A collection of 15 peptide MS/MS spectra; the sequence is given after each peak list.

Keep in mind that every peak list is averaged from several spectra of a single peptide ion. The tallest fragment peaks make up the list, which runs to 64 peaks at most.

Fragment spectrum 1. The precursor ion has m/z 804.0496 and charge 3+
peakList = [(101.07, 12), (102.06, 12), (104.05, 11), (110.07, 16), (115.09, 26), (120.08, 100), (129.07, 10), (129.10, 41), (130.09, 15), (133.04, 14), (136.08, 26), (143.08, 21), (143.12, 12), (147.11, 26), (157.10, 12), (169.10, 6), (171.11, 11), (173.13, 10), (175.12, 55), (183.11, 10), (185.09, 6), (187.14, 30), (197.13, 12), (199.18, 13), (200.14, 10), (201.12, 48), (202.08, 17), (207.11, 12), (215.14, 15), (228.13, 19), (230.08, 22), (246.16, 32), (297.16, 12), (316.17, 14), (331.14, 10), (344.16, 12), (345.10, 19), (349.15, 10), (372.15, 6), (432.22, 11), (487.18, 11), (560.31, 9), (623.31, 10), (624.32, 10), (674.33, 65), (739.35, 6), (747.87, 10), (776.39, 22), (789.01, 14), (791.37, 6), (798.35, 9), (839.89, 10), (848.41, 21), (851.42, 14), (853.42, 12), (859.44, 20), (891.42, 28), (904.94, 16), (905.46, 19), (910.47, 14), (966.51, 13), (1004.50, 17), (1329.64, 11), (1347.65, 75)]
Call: AANDDLLN(mmts)SFWLLDSEKGEAR (prob. 99%)
Stretches of unproven order: N3-D4, L6-L12, S15-E16, G18-E19
Fragment ions:
120.08,Imm-F
175.12,y1
246.16,y2
891.42,y8
115.09,a2
776.39,y7
143.08,b2
345.10,int NDD
1004.50,y9
344.16,a4
102.06,Imm-E
432.22,y4
487.18,b5
560.31,y5
372.15,b4

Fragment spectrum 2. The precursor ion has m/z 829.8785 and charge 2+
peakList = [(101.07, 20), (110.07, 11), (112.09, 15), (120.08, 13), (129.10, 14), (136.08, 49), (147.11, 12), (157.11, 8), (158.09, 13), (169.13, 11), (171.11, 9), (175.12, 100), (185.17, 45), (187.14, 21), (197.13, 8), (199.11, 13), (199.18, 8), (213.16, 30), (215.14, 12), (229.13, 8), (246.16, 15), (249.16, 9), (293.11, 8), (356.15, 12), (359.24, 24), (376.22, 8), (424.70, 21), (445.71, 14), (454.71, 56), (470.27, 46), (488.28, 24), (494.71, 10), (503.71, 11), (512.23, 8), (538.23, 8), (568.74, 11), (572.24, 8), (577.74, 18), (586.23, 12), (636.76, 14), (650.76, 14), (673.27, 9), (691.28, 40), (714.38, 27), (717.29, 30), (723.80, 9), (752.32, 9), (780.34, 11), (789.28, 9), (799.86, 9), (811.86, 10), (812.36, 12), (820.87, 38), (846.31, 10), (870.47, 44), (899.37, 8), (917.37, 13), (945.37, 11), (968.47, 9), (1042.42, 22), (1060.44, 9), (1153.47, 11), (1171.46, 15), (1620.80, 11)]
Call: VLYEMDGVPEELAR and a potassium ion in place of a proton (+37.956 Da), position not fixed by the fragments (prob. 99%)
Fragment ions:
175.12,y1
136.08,Imm-Y
470.27,y4-H2O
185.17,a2
870.47,y8
820.87,prec-H2O^2
213.16,b2
714.38,y6
488.28,y4
359.24,y3
1042.42,b9
577.74,y10^2
246.16,y2
112.09,Imm-R-NH3
1171.46,b10
917.37,a8
158.09,y1-NH3
356.15,int PEE
568.74,y10-H2O^2
780.34,y13^2
945.37,b8
503.71,y9-NH3^2
1153.47,b10-H2O
169.13,int VP-CO
846.31,b7
723.80,y12^2
789.28,b6
229.13,y2-NH3
293.11,int YE
157.11,y1-H2O
197.13,int VP
376.22,b3
512.23,y9^2

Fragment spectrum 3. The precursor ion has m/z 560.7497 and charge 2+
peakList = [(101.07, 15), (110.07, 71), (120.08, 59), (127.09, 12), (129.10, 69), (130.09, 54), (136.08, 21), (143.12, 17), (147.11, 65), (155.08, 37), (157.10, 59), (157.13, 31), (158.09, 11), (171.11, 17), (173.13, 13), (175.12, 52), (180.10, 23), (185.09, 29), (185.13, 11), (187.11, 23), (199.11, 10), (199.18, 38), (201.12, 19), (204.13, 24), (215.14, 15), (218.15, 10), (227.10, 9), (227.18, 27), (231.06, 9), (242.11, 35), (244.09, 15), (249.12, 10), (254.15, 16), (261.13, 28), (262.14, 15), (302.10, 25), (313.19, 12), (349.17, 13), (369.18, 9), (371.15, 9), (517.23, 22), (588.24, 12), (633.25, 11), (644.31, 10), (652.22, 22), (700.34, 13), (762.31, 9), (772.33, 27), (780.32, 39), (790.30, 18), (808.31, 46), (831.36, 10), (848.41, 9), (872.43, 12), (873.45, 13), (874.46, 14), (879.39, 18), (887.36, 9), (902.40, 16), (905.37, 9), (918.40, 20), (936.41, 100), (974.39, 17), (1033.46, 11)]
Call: SPGVFFDSDK with a sodium ion in place of a proton (+21.982 Da) (unlocalised) (prob. 99%)
Fragment ions:
936.41,y8
129.10,y1-H2O
147.11,y1
120.08,Imm-F
157.10,a2
130.09,y1-NH3
780.32,y6
242.11,b3
185.09,b2
772.33,b7
517.23,y9^2
918.40,y8-H2O
879.39,y7
974.39,b9
254.15,int PGV
262.14,y2
349.17,y3
633.25,y5
1033.46,y9
762.31,y6-H2O

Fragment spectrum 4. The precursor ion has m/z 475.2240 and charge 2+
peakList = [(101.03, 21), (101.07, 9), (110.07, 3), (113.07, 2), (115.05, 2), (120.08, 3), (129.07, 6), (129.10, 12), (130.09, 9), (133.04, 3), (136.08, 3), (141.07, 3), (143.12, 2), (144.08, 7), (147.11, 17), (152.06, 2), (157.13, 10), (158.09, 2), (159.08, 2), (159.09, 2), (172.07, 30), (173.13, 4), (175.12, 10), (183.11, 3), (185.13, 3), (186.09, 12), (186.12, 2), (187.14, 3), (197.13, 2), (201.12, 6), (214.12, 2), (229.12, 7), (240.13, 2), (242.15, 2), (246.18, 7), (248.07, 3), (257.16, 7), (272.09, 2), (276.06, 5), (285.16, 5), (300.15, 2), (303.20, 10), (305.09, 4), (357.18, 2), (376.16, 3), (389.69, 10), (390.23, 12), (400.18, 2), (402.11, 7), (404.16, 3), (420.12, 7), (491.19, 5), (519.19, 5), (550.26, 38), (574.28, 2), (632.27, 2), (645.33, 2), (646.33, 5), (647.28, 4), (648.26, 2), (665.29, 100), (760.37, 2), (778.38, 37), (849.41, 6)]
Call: (carb)-GALDC(cam)SGVK (prob. 99%)
Stretches of unproven order: none
Fragment ions:
665.29,y6
550.26,y5
778.38,y7
172.07,b2
101.03,b1
147.11,y1
390.23,y4
129.10,y1-H2O
157.13,int AL-CO
303.20,y3
389.69,y7^2
130.09,y1-NH3
144.08,a2
420.12,int DC(cam)SG
229.12,int LD
246.18,y2
257.16,a3
849.41,y8
201.12,int LD-CO
285.16,b3
276.06,int DC(cam)
305.09,int C(cam)SG
647.28,y6-H2O
185.13,int AL
404.16,int C(cam)SGV
248.07,int C(cam)S
133.04,Imm-C(cam)
648.26,y6-NH3
300.15,int ALD
400.18,b4
760.37,y7-H2O

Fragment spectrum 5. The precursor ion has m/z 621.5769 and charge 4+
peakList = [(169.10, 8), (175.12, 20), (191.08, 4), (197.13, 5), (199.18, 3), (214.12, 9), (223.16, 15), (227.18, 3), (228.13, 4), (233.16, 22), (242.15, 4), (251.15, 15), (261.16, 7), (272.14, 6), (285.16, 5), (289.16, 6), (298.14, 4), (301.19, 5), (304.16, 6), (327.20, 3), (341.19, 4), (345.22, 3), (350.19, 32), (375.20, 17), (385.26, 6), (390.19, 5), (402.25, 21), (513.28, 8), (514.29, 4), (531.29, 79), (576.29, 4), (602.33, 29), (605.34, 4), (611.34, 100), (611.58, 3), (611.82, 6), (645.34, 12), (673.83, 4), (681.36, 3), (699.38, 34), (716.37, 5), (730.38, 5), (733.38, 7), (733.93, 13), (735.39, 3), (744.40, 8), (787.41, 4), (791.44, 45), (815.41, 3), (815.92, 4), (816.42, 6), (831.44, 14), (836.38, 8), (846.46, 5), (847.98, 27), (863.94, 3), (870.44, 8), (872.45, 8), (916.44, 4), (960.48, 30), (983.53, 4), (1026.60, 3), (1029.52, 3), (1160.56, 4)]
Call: AAAIC(cam)AERGIATCVLLGNPAEINR (prob. 90%)
Stretches of unproven order: C5-L15, G17-N18
Fragment ions:
531.29,y4
699.38,y6
350.19,y6^2
602.33,y5
402.25,y3
175.12,y1
214.12,b3
513.28,y4-H2O
870.44,y8
289.16,y2
272.14,y2-NH3
285.16,int LGN
983.53,y9
341.19,y6-H2O^2
298.14,int PAE
242.15,int GIA
681.36,y6-H2O
327.20,b4

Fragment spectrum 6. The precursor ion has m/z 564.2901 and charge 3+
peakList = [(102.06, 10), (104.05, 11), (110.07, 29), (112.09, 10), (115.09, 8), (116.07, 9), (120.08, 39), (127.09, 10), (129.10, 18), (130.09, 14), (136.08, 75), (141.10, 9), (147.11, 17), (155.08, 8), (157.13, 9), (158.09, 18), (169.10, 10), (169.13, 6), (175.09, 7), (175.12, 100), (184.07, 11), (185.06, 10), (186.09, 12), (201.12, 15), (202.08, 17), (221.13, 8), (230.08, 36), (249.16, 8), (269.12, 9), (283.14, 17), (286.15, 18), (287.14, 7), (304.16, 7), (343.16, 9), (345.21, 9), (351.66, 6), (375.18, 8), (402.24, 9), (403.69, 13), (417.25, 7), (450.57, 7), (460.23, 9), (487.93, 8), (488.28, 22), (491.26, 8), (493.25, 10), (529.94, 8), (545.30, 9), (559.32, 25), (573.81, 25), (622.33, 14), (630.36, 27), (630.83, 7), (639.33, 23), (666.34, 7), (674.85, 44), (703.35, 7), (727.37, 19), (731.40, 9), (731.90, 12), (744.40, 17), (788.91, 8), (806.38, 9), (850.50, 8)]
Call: NDIAMGPLINAAALER and a sodium ion in place of a proton (+21.982 Da), position not fixed by the fragments (prob. 90%)
Fragment ions:
175.12,y1
674.85,y13^2
230.08,b2
573.81,y11^2
639.33,y12^2
158.09,y1-NH3
202.08,a2
731.90,y14^2 iso1
104.05,Imm-M
112.09,Imm-R-NH3
731.40,y14^2
545.30,y10^2
343.16,b3
788.91,y15^2
375.18,y7-NH3^2
487.93,y14^3
630.83,y12-NH3^2
666.34,y13-NH3^2

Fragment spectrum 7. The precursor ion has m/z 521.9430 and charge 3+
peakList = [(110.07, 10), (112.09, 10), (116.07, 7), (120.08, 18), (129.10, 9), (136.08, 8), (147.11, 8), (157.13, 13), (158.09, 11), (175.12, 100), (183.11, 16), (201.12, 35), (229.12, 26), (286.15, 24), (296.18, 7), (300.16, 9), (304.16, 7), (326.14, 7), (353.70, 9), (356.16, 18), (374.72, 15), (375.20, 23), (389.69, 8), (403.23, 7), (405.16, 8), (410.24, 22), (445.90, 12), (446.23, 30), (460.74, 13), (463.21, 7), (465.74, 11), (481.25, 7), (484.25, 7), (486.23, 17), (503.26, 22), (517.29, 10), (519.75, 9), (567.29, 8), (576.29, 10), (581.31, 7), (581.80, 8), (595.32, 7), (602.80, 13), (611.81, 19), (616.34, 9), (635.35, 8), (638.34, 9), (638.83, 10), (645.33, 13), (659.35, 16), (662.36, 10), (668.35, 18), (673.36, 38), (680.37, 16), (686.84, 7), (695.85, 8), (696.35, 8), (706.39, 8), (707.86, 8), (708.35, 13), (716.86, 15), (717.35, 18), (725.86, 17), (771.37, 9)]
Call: LDLALLVDGLQAER + a potassium ion in place of a proton (+37.956 Da) (site open) (prob. 99%)
Fragment ions:
175.12,y1
673.36,y6
201.12,a2
229.12,b2
286.15,y2-H2O
375.20,y3
503.26,y4
611.81,y11^2
668.35,y12^2
717.35,y13-NH3^2
486.23,y4-NH3
725.86,y13^2
659.35,y12-H2O^2
716.86,y13-H2O^2
602.80,y11-H2O^2
445.90,y12^3
158.09,y1-NH3
576.29,y10^2
112.09,Imm-R-NH3
519.75,y9^2
300.16,y5-NH3^2
616.34,y5
567.29,y10-H2O^2
405.16,y7-NH3^2
304.16,y2
484.25,y13^3
463.21,y8^2

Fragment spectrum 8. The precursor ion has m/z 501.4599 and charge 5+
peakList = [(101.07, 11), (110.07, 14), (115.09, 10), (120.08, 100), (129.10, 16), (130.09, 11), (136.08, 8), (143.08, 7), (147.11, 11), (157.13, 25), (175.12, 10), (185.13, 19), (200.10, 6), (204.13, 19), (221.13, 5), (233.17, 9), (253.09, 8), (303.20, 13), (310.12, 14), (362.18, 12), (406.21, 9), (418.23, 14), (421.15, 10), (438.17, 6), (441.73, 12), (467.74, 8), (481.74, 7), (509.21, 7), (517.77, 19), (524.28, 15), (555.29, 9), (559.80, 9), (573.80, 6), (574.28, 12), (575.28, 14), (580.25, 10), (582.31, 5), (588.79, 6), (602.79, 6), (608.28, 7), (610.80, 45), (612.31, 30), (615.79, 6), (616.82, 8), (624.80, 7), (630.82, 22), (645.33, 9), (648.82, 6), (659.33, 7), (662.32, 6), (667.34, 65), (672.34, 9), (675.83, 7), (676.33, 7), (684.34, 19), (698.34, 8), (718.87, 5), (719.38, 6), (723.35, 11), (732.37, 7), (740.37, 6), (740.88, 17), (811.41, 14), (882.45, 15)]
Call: IADQLIVGGGIANTFIAAQGHDVGK with a potassium ion in place of a proton (+37.956 Da); the site is not settled (prob. 90%)
Fragment ions:
120.08,Imm-F
612.31,y6
157.13,a2
204.13,y2
185.13,b2
129.10,y1-H2O
882.45,y9
110.07,Imm-H
811.41,y8
310.12,a3
418.23,y4
303.20,y3
362.18,y7-NH3^2
441.73,y9^2
147.11,y1
130.09,y1-NH3
723.35,y7-NH3
101.07,Imm-Q
115.09,int AA-CO
406.21,y8^2
555.29,y5
253.09,int HD
143.08,int AA
740.37,y7
200.10,int AQ
438.17,int QGHD

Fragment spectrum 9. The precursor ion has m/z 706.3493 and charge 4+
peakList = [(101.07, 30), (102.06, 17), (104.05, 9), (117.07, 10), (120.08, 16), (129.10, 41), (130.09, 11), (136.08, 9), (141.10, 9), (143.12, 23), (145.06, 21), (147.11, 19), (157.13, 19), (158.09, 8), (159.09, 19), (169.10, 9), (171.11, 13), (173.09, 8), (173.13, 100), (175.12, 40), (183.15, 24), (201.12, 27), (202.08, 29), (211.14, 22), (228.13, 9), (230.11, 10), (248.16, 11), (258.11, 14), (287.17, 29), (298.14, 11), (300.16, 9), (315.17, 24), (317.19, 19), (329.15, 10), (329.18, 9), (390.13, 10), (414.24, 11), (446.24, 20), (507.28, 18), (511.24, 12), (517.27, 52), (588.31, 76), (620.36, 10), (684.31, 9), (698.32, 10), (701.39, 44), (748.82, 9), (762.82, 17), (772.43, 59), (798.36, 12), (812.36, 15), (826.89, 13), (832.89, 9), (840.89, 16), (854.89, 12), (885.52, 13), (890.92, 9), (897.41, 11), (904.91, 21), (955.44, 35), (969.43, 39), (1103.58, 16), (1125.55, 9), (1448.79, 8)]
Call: SGGLVVNDIAQLAGMSEQEIALAAEAAR with a potassium ion in place of a proton (+37.956 Da); the site is not settled (prob. 90%)
Fragment ions:
588.31,y6
772.43,y8
517.27,y5
701.39,y7
175.12,y1
101.07,Imm-Q
202.08,b3
287.17,a4
315.17,b4
145.06,b2
446.24,y4
317.19,y3
102.06,Imm-E
885.52,y9
414.24,b5
329.15,int VND
117.07,a2
104.05,Imm-M
228.13,int GGL
300.16,y3-NH3
158.09,y1-NH3

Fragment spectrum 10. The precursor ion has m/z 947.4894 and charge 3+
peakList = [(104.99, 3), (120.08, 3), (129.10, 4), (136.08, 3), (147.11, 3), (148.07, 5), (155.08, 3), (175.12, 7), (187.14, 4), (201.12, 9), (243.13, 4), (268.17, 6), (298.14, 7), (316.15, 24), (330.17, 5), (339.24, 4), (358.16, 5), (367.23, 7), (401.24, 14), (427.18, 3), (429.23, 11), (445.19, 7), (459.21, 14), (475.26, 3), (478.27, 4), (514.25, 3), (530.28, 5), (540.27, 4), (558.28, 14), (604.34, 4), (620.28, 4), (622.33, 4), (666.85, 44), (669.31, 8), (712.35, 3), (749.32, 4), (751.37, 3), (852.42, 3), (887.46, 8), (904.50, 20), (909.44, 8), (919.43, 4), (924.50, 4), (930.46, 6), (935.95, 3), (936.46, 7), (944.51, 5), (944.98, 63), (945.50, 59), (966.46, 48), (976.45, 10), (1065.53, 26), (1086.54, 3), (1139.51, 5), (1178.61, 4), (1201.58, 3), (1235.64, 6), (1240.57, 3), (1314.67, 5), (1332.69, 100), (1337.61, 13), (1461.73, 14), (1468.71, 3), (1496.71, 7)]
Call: TDLHGTAVRVTDIEPGLVGGTEFSNVR (prob. 99%)
Stretches of unproven order: T1-L3, H4-I13, S24-V26
Fragment ions:
1332.69,y13
966.46,y9
666.85,y13^2
1065.53,y10
316.15,int VTD
1461.73,y14
459.21,int TDIE
429.23,int VTDI
201.12,int VT
909.44,y8
298.14,int VTD-H2O
367.23,int PGLV
175.12,y1
268.17,int PGL
1235.64,y12
358.16,int DIE
1314.67,y13-H2O
330.17,b3
622.33,y5
243.13,int IE
1178.61,y11
120.08,Imm-F
475.26,y4
751.37,y6
852.42,y7
155.08,int PG

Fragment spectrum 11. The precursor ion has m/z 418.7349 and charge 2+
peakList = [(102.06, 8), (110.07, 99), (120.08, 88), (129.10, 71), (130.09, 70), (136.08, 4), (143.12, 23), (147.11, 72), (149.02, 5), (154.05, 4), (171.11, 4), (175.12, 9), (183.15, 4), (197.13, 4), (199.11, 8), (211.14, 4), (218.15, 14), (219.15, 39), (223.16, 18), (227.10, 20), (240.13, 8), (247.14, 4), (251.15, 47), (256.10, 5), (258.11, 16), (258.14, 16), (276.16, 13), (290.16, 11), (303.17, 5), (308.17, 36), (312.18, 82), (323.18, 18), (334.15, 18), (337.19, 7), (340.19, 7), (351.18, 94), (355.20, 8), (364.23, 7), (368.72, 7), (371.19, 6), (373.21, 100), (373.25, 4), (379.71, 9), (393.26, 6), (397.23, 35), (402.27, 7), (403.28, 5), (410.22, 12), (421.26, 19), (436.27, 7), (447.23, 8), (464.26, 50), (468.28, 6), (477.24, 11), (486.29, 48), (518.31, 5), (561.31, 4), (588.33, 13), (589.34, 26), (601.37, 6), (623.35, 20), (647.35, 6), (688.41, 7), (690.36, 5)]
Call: (carb)-GLHLPEK (prob. 99%)
Stretches of unproven order: none
Fragment ions:
373.21,y3
110.07,Imm-H
351.18,b3
312.18,y5^2
147.11,y1
129.10,y1-H2O
130.09,y1-NH3
464.26,b4
486.29,y4
251.15,int LH
623.35,y5
227.10,int PE
223.16,int LH-CO
323.18,a3
258.14,y2-H2O
276.16,y2
410.22,prec-NH3^2
477.24,int HLPE
102.06,Imm-E
355.20,y3-H2O
199.11,int PE-CO
340.19,int LPE
368.72,y6^2
364.23,int LHL
436.27,a4
468.28,y4-H2O
690.36,b6
303.17,y5-H2O^2
211.14,int LP
561.31,b5
183.15,int LP-CO

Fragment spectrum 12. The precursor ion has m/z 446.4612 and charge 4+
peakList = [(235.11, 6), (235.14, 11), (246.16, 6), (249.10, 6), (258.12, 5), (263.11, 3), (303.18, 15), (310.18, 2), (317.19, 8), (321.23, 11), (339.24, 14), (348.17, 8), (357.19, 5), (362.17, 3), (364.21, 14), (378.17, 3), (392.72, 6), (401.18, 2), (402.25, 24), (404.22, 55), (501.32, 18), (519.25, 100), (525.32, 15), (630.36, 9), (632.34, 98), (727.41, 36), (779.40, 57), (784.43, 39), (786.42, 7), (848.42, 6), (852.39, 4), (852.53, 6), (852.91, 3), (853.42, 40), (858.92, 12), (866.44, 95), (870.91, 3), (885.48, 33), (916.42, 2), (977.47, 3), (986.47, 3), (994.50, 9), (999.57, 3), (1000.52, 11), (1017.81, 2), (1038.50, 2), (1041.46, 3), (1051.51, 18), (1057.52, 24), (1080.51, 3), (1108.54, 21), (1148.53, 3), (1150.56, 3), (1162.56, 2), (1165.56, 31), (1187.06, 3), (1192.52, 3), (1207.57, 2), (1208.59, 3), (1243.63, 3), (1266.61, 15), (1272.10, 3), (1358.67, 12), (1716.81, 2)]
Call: VAWC(cam)TGGGQSFIDSAAR (prob. 99%)
Stretches of unproven order: V1-W3, A16-R17
Fragment ions:
519.25,y5
632.34,y6
866.44,y8
779.40,y7
404.22,y4
1165.56,y12
1108.54,y11
1051.51,y10
1266.61,y13
994.50,y9
317.19,y3
235.11,int SF
246.16,y2
258.12,int AW
357.19,b3
1148.53,y12-NH3
977.47,y9-NH3

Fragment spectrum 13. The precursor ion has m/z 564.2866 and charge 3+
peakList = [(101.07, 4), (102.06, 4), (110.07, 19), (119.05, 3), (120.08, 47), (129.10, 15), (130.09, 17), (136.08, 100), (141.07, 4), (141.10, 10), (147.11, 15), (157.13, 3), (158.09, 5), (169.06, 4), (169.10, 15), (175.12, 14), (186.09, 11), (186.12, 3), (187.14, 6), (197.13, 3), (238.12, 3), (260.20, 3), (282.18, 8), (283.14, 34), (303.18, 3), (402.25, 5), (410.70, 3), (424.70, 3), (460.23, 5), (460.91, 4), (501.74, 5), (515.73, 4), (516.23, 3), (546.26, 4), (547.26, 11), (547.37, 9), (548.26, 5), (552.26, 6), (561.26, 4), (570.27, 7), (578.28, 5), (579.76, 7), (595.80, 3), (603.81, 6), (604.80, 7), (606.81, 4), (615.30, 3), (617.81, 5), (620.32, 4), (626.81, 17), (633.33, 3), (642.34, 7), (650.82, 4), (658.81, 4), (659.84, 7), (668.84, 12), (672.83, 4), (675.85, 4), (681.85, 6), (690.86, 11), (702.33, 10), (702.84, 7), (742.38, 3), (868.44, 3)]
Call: YFPALLTGEQVSSLK with a potassium ion in place of a proton (+37.956 Da); the site is not settled (prob. 90%)
Fragment ions:
136.08,Imm-Y
120.08,Imm-F
283.14,a2
130.09,y1-NH3
169.10,int PA
147.11,y1
129.10,y1-H2O
690.86,y13^2
141.10,int PA-CO
282.18,int PAL
642.34,y12^2
681.85,y13-H2O^2
606.81,y11^2
101.07,Imm-Q
460.91,y13^3
260.20,y2
633.33,y12-H2O^2

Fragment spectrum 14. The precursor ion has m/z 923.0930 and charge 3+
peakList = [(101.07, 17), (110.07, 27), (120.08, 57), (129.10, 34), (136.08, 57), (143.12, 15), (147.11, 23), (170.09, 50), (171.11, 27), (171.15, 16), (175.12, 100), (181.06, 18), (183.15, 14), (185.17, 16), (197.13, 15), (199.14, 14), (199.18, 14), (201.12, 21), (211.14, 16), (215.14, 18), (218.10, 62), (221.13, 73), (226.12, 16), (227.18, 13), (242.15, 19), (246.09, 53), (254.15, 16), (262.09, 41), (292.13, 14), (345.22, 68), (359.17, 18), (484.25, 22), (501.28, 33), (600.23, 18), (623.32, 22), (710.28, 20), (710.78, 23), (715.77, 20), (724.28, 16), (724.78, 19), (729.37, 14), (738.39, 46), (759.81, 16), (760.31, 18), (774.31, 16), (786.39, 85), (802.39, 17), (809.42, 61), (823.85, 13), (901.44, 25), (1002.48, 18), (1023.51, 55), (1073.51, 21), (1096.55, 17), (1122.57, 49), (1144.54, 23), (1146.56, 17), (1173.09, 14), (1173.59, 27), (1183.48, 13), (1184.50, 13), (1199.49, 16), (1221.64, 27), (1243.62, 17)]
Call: TFDNGVIC(cam)ASEQSVVVVDSVYDAVR plus a potassium ion in place of a proton (+37.956 Da), site not determined (prob. 90%)
Fragment ions:
175.12,y1
221.13,a2
345.22,y3
809.42,y7
136.08,Imm-Y
120.08,Imm-F
1023.51,y9
1122.57,y10
1221.64,y11
623.32,y5
101.07,Imm-Q

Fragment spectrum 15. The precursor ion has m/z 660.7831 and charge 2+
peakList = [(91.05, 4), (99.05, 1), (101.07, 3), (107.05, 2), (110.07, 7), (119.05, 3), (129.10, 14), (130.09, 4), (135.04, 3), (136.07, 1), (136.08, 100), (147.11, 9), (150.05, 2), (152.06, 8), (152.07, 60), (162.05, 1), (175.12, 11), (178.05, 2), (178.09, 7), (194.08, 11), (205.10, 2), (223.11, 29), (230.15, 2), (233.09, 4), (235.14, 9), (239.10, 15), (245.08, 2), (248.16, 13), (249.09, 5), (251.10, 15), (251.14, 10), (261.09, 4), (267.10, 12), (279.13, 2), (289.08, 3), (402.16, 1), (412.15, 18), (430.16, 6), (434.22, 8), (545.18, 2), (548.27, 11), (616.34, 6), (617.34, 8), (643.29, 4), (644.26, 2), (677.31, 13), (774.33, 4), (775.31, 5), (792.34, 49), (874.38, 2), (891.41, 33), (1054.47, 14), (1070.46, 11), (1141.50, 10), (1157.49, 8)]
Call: YSY(ox)VDENGETK (prob. 99%)
Stretches of unproven order: G8-E9
Fragment ions:
136.08,Imm-Y
792.34,y7
891.41,y8
223.11,a2
412.15,b3-H2O
251.10,b2
239.10,int SY(ox)-CO
129.10,y1-H2O
677.31,y6
248.16,y2
267.10,int SY(ox)
548.27,y5
1070.46,y9
251.14,int Y(ox)V-CO
147.11,y1
434.22,y4
1157.49,y10
430.16,b3
775.31,y7-NH3
249.09,int SY(ox)-H2O
233.09,b2-H2O
774.33,y7-H2O
130.09,y1-NH3
874.38,y8-NH3
230.15,y2-H2O
644.26,b5
279.13,int Y(ox)V
245.08,int DE
402.16,a3

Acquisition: Taxonomy: Escherichia coli. For these spectra the fragmentation method was HCD.